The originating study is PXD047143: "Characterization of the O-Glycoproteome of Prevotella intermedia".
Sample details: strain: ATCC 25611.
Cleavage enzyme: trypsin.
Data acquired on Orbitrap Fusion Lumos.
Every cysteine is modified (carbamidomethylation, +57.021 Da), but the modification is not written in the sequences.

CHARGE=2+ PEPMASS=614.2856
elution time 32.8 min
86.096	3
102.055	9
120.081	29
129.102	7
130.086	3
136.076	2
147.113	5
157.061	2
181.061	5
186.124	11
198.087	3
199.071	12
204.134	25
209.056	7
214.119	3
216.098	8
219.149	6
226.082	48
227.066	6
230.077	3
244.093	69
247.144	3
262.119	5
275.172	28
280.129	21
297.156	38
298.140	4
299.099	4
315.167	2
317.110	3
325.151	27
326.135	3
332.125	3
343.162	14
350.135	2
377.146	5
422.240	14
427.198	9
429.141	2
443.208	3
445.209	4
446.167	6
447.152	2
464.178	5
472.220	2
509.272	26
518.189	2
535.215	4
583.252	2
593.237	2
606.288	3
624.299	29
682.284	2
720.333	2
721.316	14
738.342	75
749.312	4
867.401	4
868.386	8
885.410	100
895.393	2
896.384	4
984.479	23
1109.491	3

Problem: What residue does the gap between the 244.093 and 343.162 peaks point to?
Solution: The residue mass of valine (V) is 99.068, which matches the gap of 99.069.

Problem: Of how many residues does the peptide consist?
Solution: It contains 11 residues.

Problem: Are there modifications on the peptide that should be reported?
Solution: No, none to report.

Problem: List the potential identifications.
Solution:
1) ENVFNDSFAGK | confident

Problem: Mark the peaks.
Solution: y1 147.113, y2 204.134, y3 275.172, y4 422.240, y5 509.272, y6 624.299, y7 738.342, y8 885.410, y8²⁺ 443.208, y9 984.479, b2 244.093, b3 343.162, y1-H2O 129.102, y1-NH3 130.086, y2-H2O 186.124, y6-H2O 606.288, y7-H2O 720.333, y7-NH3 721.316, y8-H2O 867.401, y8-NH3 868.386, b2-H2O 226.082, b2-NH3 227.066, b3-H2O 325.151, b3-NH3 326.135, b4-H2O 472.220, a1 102.055, a2 216.098, a3 315.167, internal NV 214.119, internal VF-CO 219.149, internal ND 230.077, internal VF 247.144, internal FN 262.119, internal NDS-H2O 299.099, internal NDS 317.110, internal DSF-H2O 332.125, internal DSF 350.135, internal FND 377.146, internal FNDS 464.178, imm(F) 120.081

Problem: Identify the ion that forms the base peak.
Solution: That's y8 at m/z 885.410, in other words the last 8 residues (FNDSFAGK), charge 1+.